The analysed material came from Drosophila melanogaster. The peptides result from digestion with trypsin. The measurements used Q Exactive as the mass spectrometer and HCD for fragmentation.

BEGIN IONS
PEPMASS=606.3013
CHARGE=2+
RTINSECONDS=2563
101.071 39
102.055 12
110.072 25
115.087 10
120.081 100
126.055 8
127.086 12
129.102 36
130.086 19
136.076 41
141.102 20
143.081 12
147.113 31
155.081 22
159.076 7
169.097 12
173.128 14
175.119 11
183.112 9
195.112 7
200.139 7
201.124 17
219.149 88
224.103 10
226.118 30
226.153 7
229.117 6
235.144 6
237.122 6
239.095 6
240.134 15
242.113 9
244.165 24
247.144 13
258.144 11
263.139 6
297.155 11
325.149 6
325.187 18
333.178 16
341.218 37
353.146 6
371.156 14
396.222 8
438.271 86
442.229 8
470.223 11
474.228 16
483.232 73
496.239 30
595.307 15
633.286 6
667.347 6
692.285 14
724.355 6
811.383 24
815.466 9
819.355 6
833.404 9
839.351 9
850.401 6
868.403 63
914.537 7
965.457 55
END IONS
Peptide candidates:
#1 FVPGSEVYGEK (confidence 99%)
Modified residues: none; Formula: C56H82N12O18; Theoretical neutral mass: 1210.5870 Da; Error: +0.9 ppm; Protein: rRNA 2'-O-methyltransferase fibrillarin (Fib, Q9W1V3); Neutral mass: 1210.588 Da; Peptide ends: one end was not made by the enzyme; Residues whose order the peaks leave open: F1-V2, G9-E10
Ions assigned: 102.055 -> imm. E, 120.081 -> imm. F, 127.086 -> internal PG-CO, 129.102 -> y1-H2O, 130.086 -> y1-NH3, 136.076 -> imm. Y, 147.113 -> y1, 155.081 -> internal PG, 201.124 -> internal EV-CO, 219.149 -> a2, 224.103 -> internal PGS-H2O, 229.117 -> internal EV, 235.144 -> internal VY-CO, 242.113 -> internal PGS, 247.144 -> b2, 258.144 -> y2-H2O, 263.139 -> internal VY, 333.178 -> y3, 371.156 -> internal PGSE, 470.223 -> internal PGSEV, 474.228 -> y9-H2O(2+), 483.232 -> y9(2+), 496.239 -> y4, 595.307 -> y5, 633.286 -> internal PGSEVY, 724.355 -> y6, 811.383 -> y7, 850.401 -> y8-H2O, 868.403 -> y8, 965.457 -> y9